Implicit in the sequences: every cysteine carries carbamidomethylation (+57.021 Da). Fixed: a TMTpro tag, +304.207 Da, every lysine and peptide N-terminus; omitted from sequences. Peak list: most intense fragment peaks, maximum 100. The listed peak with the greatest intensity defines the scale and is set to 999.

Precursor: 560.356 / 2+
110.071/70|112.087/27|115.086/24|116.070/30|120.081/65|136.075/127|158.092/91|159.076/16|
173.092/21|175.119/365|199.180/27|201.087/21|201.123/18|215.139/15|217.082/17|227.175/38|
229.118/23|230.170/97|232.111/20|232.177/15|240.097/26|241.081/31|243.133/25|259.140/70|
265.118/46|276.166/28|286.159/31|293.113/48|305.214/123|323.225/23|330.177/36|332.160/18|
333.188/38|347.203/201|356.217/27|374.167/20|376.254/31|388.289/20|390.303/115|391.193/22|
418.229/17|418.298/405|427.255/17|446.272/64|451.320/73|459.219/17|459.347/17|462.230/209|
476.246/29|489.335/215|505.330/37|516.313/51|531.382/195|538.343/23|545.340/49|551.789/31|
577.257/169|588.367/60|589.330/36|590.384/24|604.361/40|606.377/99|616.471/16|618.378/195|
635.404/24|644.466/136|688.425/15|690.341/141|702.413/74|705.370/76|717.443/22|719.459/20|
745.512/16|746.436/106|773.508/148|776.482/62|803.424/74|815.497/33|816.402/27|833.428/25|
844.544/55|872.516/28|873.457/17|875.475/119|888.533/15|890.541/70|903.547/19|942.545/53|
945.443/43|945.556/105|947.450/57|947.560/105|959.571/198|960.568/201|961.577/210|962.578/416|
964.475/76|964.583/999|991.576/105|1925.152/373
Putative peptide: LLLEATR (0.99)
Elemental formula: C44[13C]7H91N11[15N]2O14; Share of listed intensity explained: 27%; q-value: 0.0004; Species: Mus musculus; Measured neutral mass: 1118.697 Da
Marked peaks: 112.087 -> R-NH3 immonium; 158.092 -> y1-NH3; 175.119 -> y1; 259.140 -> y2-NH3; 276.166 -> y2; 286.159 -> y5-H2O++; 305.214 -> whole tag; 330.177 -> y3-NH3; 347.203 -> y3; 356.217 -> int. LLE; 390.303 -> a1; 418.298 -> b1; 427.255 -> int. LLEA; 459.219 -> y4-NH3; 476.246 -> y4; 531.382 -> b2; 589.330 -> y5; 616.471 -> a3; 644.466 -> b3; 702.413 -> y6; 745.512 -> a4; 773.508 -> b4; 844.544 -> b5

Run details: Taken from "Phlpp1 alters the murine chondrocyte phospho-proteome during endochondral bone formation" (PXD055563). Sample from Mus musculus. The sample: material: chondrocytes; extract: total protein (unenriched); fraction: 01. Cleavage enzyme: trypsin. Acquisition instrument: Orbitrap Fusion Lumos.